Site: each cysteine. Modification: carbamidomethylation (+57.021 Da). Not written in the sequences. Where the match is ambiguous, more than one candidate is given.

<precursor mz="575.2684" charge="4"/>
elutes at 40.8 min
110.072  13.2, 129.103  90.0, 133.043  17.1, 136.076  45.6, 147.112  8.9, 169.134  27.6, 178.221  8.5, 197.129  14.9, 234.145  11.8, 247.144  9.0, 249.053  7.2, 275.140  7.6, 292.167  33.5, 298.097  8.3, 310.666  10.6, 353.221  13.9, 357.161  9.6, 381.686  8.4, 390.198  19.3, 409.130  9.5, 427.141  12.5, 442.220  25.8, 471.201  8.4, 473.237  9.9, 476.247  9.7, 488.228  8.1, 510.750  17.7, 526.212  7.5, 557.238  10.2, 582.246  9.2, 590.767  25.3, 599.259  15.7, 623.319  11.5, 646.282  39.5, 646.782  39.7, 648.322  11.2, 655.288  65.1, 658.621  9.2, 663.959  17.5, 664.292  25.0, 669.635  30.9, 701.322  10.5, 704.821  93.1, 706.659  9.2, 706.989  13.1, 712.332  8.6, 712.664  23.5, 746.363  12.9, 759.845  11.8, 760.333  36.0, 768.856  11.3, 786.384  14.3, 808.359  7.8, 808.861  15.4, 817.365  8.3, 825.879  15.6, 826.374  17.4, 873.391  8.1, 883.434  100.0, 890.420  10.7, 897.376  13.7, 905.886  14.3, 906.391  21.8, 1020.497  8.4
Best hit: YKPVCNQVECHPYFNQSK
ID confidence: 99%
Formula: C101H148N28O30S2
Intensity explained: 81%
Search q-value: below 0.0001
Neutral mass: 2297.044 Da
Fragment annotation:
y1	147.11
y2	234.15
y4	476.25
y5	623.32
y6	786.38
y7	883.43
y7²⁺	442.22
y8	1020.50
y8²⁺	510.75
y9²⁺	590.77
y10²⁺	655.29
y11²⁺	704.82
y12²⁺	768.86
y13²⁺	825.88
y14²⁺	905.89
y16³⁺	669.64
y17³⁺	712.33
b2	292.17
b5	648.32
b6²⁺	381.69
b7	890.42
b15³⁺	646.28
y1-H2O	129.10
y9-NH3²⁺	582.25
y10-NH3²⁺	646.78
y12-H2O²⁺	759.85
y12-NH3²⁺	760.33
y13-NH3²⁺	817.37
y14-NH3²⁺	897.38
b2-NH3	275.14
b7-NH3	873.39
int PV-CO	169.13
int PV	197.13
int CH	298.10
int PVC	357.16
int ECH-H2O	409.13
int ECH	427.14
int PVCN	471.20
int VECH	526.21
int PVCNQ	599.26
H immonium	110.07
C(cam) immonium	133.04
Y immonium	136.08
y13²⁺ iso1	826.37
y14²⁺ iso1	906.39

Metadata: enzyme=trypsin. Spectra were acquired by HCD fragmentation; the instrument was Orbitrap Fusion Lumos.